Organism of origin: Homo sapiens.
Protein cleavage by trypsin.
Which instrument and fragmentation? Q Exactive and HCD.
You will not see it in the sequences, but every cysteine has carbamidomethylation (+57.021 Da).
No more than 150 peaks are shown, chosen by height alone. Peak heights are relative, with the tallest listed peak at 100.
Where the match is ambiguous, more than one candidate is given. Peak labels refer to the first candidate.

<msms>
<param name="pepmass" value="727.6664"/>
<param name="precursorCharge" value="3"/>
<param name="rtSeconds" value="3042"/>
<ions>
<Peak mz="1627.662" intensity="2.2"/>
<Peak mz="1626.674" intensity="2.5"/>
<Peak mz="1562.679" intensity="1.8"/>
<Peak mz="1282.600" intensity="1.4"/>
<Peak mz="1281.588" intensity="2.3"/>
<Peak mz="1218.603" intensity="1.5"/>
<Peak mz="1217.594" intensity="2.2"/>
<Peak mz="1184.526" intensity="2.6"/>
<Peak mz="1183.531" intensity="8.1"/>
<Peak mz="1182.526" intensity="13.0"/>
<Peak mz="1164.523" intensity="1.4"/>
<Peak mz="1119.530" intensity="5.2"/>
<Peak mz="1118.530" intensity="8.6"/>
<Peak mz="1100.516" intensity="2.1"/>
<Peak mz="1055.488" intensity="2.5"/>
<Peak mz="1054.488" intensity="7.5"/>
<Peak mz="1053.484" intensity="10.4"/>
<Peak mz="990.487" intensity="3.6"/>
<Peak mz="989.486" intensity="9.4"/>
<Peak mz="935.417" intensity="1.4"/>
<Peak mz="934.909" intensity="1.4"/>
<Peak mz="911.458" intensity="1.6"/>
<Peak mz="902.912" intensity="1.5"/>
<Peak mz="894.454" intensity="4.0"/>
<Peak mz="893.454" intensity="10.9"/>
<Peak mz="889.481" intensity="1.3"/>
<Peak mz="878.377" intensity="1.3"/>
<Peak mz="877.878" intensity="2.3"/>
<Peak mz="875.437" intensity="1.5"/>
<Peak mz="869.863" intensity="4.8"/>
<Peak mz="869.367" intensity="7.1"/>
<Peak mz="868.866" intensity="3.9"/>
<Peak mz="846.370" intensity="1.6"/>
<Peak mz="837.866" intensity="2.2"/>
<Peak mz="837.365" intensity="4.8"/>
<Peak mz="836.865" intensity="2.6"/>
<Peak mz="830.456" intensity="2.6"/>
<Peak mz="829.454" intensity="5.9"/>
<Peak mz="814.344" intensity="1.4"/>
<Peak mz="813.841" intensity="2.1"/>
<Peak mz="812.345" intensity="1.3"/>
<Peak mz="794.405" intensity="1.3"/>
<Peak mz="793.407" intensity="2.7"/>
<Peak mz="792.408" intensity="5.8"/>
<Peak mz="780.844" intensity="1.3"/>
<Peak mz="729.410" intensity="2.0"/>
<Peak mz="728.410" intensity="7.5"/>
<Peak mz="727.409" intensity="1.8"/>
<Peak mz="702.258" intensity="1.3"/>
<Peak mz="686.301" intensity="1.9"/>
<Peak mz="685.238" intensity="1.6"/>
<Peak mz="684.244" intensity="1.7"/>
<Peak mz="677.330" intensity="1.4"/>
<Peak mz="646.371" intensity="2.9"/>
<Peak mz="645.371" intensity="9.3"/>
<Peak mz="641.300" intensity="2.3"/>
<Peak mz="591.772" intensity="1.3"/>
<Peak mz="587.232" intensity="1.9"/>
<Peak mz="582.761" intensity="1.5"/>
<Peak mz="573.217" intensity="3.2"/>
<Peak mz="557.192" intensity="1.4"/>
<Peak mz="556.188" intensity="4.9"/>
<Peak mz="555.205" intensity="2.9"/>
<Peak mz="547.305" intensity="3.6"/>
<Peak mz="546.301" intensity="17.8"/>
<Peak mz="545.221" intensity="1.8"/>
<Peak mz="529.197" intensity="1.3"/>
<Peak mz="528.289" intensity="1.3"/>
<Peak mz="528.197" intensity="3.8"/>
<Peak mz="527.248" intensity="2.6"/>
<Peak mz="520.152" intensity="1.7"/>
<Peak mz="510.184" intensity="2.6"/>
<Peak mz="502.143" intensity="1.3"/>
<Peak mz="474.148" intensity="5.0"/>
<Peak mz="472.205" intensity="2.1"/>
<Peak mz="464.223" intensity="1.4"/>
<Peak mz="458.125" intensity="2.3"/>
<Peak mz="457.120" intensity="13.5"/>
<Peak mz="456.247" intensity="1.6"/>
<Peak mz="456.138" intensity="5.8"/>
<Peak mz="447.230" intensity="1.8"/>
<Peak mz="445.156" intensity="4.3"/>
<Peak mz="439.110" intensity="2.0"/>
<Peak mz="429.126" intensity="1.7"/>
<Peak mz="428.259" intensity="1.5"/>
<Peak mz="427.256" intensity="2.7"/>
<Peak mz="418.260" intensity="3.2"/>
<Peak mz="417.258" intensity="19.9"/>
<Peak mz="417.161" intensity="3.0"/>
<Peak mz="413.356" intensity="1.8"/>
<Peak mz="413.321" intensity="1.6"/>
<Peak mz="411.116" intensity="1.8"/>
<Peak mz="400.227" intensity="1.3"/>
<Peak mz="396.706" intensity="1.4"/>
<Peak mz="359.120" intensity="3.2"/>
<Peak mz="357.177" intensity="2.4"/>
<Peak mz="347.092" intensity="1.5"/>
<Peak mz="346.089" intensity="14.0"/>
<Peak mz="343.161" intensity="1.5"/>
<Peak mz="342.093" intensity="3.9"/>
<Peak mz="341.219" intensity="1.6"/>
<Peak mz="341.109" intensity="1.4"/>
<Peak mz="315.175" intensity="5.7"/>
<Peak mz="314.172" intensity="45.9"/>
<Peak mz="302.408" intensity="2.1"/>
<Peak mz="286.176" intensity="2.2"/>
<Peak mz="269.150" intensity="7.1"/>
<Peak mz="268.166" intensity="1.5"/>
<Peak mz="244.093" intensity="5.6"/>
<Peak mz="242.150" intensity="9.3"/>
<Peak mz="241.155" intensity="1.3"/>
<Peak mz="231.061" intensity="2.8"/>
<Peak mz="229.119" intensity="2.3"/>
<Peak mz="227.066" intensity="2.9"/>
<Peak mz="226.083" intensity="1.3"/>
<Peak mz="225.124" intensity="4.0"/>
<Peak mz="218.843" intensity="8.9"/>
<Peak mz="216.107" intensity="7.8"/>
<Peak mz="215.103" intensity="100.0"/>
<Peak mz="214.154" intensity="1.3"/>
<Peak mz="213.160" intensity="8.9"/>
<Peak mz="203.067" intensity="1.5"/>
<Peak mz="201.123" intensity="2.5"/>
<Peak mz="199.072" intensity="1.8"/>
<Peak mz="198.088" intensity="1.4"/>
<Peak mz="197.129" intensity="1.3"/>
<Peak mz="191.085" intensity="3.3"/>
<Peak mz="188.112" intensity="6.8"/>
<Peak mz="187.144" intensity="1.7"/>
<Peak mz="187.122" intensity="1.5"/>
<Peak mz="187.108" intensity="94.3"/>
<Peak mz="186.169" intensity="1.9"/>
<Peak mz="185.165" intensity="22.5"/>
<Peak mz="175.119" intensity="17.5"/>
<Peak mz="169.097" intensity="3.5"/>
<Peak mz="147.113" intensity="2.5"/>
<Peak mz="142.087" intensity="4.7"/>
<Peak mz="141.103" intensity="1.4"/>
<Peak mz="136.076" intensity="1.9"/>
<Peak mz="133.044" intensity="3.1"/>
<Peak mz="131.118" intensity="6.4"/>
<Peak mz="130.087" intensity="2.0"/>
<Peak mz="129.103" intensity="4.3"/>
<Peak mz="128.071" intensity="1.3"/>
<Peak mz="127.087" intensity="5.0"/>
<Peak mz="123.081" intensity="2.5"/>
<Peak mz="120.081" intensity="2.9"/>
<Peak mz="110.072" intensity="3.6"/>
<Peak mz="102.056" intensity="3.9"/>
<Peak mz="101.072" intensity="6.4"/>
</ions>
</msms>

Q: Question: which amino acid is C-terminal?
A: The residue is arginine (R).

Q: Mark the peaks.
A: 175.119 y1 +R; 417.258 y2 +K[GG]; 546.301 y3 +E; 645.371 y4 +V; 792.408 y5 +M[Oxidation]; 396.706 y5^2; 893.454 y6 +T; 447.230 y6^2; 1053.484 y7 +C; 527.248 y7^2; 1182.526 y8 +E; 591.772 y8^2; 1281.588 y9 +V; 641.300 y9^2; 1626.674 y12 +DDD; 813.841 y12^2; 877.878 y13^2 +Q; 215.103 b2 +DV; 314.172 b3 +V; 427.256 b4 +I; 400.227 y2-NH3; 528.289 y3-H2O; 728.410 y5-CH4SO; 829.454 y6-CH4SO; 875.437 y6-H2O; 989.486 y7-CH4SO; 1118.530 y8-CH4SO; 1164.523 y8-H2O; 582.761 y8-H2O^2; 1217.594 y9-CH4SO; 1562.679 y12-CH4SO; 868.866 y13-H2O^2; 187.108 a2; 286.176 a3; 185.165 internal-VI-CO; 201.123 internal-VE-CO; 203.067 internal-DD-CO; 213.160 internal-VI; 214.154 internal-IQ-CO; 229.119 internal-VE; 231.061 internal-DD; 242.150 internal-IQ; 244.093 internal-QD; 341.219 internal-VIQ; 346.089 internal-DDD; 357.177 internal-IQD; 359.120 internal-QDD; 445.156 internal-DDDV; 456.247 internal-VIQD; 472.205 internal-IQDD; 474.148 internal-QDDD; 101.072 immonium Q; 102.056 immonium E; 133.044 immonium C(cam); 186.169 internal-VI-CO M+1; 188.112 a2 M+1; 216.107 b2 M+1; 315.175 b3 M+1; 347.092 internal-DDD M+1; 418.260 y2 M+1; 428.259 b4 M+1; 547.305 y3 M+1; 646.371 y4 M+1; 729.410 y5-CH4SO M+1; 793.407 y5 M+1; 794.405 y5 M+2; 814.344 y12^2 M+1; 830.456 y6-CH4SO M+1; 869.367 y13-H2O^2 M+1; 869.863 y13-H2O^2 M+2; 878.377 y13^2 M+1; 894.454 y6 M+1; 990.487 y7-CH4SO M+1; 1054.488 y7 M+1; 1055.488 y7 M+2; 1119.530 y8-CH4SO M+1; 1183.531 y8 M+1; 1184.526 y8 M+2; 1218.603 y9-CH4SO M+1; 1282.600 y9 M+1

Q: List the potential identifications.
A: DVVIQDDDVECTM[Oxidation]VEK[GG]R 0.99